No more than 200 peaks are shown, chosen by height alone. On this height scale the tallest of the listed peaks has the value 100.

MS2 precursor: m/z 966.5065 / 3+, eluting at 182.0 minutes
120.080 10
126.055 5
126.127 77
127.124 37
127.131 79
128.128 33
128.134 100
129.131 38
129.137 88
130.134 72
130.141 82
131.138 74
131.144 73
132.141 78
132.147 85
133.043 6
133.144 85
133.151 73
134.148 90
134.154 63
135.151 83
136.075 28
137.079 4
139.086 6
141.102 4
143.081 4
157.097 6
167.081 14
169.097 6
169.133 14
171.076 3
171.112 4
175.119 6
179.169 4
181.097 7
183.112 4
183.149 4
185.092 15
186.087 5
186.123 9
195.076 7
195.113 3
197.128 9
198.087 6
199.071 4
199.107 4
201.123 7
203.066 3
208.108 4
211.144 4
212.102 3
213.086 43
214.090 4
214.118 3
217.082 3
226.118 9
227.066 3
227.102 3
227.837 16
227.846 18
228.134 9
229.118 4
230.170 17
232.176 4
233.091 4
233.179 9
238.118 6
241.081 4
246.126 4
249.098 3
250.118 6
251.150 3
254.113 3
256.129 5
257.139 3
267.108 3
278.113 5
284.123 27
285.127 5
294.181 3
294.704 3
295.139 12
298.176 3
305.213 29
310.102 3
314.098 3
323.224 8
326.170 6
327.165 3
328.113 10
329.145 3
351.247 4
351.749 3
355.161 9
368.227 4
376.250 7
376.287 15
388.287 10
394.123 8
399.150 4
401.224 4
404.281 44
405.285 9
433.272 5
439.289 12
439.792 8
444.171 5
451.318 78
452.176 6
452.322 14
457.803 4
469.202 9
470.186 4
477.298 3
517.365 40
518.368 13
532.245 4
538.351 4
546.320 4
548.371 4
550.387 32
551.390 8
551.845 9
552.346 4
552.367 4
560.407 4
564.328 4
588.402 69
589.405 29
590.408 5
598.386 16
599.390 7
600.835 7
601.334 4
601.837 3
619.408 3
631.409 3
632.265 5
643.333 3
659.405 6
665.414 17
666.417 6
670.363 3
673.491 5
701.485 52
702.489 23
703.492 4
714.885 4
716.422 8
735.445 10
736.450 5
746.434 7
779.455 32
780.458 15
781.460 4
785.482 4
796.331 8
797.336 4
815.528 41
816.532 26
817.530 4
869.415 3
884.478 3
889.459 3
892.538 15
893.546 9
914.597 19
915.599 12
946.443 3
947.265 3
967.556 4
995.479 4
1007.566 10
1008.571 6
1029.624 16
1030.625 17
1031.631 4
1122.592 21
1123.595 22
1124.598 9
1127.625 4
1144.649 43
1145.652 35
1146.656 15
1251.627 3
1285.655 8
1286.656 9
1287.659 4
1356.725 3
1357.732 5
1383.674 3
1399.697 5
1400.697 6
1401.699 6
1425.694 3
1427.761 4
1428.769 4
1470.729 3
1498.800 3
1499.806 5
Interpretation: [+304.2071]-VIAINVDDPDAANYN[+0.9840]DINDVK[+304.2071] [99%]
PTMs: a TMTpro tag on the N-terminus, deamidation on N15 and a TMTpro tag on K21; Mass error: +0.9 ppm; Share of listed intensity explained: 82%; Bonds covered: 19 of 20; Source protein: Inorganic pyrophosphatase (PPA1, Q15181); Location: 156-176; Species: Homo sapiens
Explained peaks: tag reporter at 128.134 | tag reporter at 134.148 | tag reporter at 129.137 | tag reporter at 133.144 | tag reporter at 132.147 | tag reporter at 135.151 | tag reporter at 130.141 | tag reporter at 127.131 | y1+ at 451.318 | tag reporter at 132.141 | tag reporter at 126.127 | tag reporter at 131.138 | tag reporter at 131.144 | tag reporter at 133.151 | tag reporter at 130.134 | b3+ at 588.402 | tag reporter at 134.154 | b4+ at 701.485 | b1+ at 404.281 | internal DP at 213.086 | b8+ at 1144.649 | b5+ at 815.528 | b2+ at 517.365 | tag reporter at 129.131 | tag reporter at 127.124 | b8+ M+1 at 1145.652 | tag reporter at 128.128 | y2+ at 550.387 | y4+ at 779.455 | intact tag at 305.213 | b3+ M+1 at 589.405 | imm(Y) at 136.075 | internal PDA at 284.123 | b5+ M+1 at 816.532 | b4+ M+1 at 702.489 | y7+ M+1 at 1123.595 | y7+ at 1122.592 | b6+ at 914.597 | y3+ at 665.414 | b7+ M+1 at 1030.625 | b7+ at 1029.624 | internal DP-CO at 185.092 | b8+ M+2 at 1146.656 | y5+ at 892.538 | y4+ M+1 at 780.458 | a1+ at 376.287 | y1+ M+1 at 452.322 | b2+ M+1 at 518.368 | b6+ M+1 at 915.599 | y6+ at 1007.566 | internal DDP at 328.113 | y5+ M+1 at 893.546 | b1+ M+1 at 405.285 | internal PDAA at 355.161 | y8+ M+1 at 1286.656 | internal NV-CO at 186.123 | internal PDAAN at 469.202 | internal IN at 228.134 | y7+ M+2 at 1124.598 | y8+ at 1285.655 | y2+ M+1 at 551.390 | internal YN[+0.9840]D at 394.123 | internal DI-CO at 201.123 | y9+ M+1 at 1400.697 | y6+ M+1 at 1008.571 | y3+ M+1 at 666.417 | internal NY-CO at 250.118 | y9+ M+2 at 1401.699 | internal PDA M+1 at 285.127 | internal AN at 186.087 | y9+ at 1399.697 | internal NY at 278.113 | a4+ at 673.491 | internal PDAANY at 632.265 | b12+ M+1 at 1499.806 | internal NVDD at 444.171 | b3+ M+2 at 590.408 | b10+ M+1 at 1357.732 | b4+ M+2 at 703.492 | b5+ M+2 at 817.530 | internal AA at 143.081 | b11+ at 1427.761 | b11+ M+1 at 1428.769 | imm(Y) M+1 at 137.079 | internal DP M+1 at 214.090 | b8-NH3+ at 1127.625 | internal DI at 229.118 | y4+ M+2 at 781.460 | y8+ M+2 at 1287.659 | a3+ at 560.407 | b7+ M+2 at 1031.631 | internal DPDA at 399.150 | internal NVD at 329.145 | internal NV at 214.118 | b12+ at 1498.800 | y8++ at 643.333 | b10+ at 1356.725 | y10+ at 1470.729

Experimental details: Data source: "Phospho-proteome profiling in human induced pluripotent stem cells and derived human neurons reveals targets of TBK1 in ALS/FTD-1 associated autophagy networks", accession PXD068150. This sample is of Homo sapiens origin. Experimental condition: method: TMTpro 18-plex, Orbitrap HCD MS2. The digestion used trypsin. Tandem mass spectra were obtained by HCD.